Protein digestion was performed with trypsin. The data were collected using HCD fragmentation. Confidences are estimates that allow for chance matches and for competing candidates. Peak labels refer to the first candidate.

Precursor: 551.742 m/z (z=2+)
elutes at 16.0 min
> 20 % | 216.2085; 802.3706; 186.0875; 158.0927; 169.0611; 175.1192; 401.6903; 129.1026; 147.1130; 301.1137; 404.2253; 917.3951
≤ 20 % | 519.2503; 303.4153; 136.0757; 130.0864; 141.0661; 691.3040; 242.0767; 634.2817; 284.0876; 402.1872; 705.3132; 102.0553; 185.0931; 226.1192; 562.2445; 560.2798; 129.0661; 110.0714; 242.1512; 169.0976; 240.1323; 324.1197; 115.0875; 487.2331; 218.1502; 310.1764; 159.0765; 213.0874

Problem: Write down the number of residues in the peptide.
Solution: Number of residues: 11.

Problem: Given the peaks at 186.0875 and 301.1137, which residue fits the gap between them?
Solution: gap=115.0262; residue=aspartate (D); residue mass=115.0269

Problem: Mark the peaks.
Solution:
y_1	175.1192
y_4	404.2253
y_5	519.2503
y_6	634.2817
y_7	705.3132
y_8	802.3706
y_8^2	401.6903
y_9	917.3951
b_2	186.0875
b_3	301.1137
b_2-NH3	169.0611
b_3-NH3	284.0876
a_2	158.0927
internal AS-H2O	141.0661
internal AS	159.0765
internal PA	169.0976
internal DP-CO	185.0931
internal DP	213.0874

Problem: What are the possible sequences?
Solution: NADPADDASAR
Certainty: almost certain

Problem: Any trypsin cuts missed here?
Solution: No missed cleavages.

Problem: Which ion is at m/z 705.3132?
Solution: At m/z 705.3132: y_7, corresponding to the last 7 residues (ADDASAR), charge 1+.

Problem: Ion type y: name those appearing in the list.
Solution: y1, y4, y5, y6, y7, y8 and y9.

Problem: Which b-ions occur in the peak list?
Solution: b2 and b3.